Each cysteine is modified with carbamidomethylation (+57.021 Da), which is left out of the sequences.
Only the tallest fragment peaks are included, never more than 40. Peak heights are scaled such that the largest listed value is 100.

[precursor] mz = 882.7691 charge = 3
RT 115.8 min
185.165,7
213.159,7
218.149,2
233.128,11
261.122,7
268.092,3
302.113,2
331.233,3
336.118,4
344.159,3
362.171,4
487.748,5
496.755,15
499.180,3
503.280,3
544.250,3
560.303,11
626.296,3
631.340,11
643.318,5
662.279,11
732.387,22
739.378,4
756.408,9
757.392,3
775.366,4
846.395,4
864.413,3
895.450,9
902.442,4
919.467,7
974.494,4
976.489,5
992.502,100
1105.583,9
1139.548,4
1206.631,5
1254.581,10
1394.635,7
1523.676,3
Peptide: IVMGQNLYGYDWTLPYTAGGDLAK [confident]
Modifications: none
Chemical formula: C122H180N28O36S
Calculated monoisotopic mass: 2645.2836 Da
Backbone bonds with an ion: 17 of 23
Species: Bacillus atrophaeus
Identified fragments:
185.165,7 [a2]
213.159,7 [b2]
218.149,2 [y2]
233.128,11 [internal PY-CO]
261.122,7 [internal PY]
268.092,3 [unassigned]
302.113,2 [internal DW]
331.233,3 [y3]
336.118,4 [internal GYD]
344.159,3 [internal PYT-H2O]
362.171,4 [internal PYT]
487.748,5 [y10-H2O^2]
496.755,15 [y10^2]
499.180,3 [internal YGYD]
503.280,3 [y5]
544.250,3 [unassigned]
560.303,11 [y6]
626.296,3 [b6-NH3]
631.340,11 [y7]
643.318,5 [b6]
662.279,11 [unassigned]
732.387,22 [y8]
739.378,4 [b7-NH3]
756.408,9 [b7]
757.392,3 [unassigned]
775.366,4 [unassigned]
846.395,4 [unassigned]
864.413,3 [y16^2]
895.450,9 [y9]
902.442,4 [b8-NH3]
919.467,7 [b8]
974.494,4 [y10-H2O]
976.489,5 [b9]
992.502,100 [y10]
1105.583,9 [y11]
1139.548,4 [b10]
1206.631,5 [y12]
1254.581,10 [b11]
1394.635,7 [unassigned]
1523.676,3 [unassigned]

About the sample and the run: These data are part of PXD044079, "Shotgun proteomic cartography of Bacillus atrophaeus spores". Organism(s): Bacillus atrophaeus ATCC 9372. The sample: strain: ATCC 9372; material: spores; extract: SDS-PAGE single band, trypsin digest. The protease here was trypsin. What were the spectra measured on? Q Exactive HF.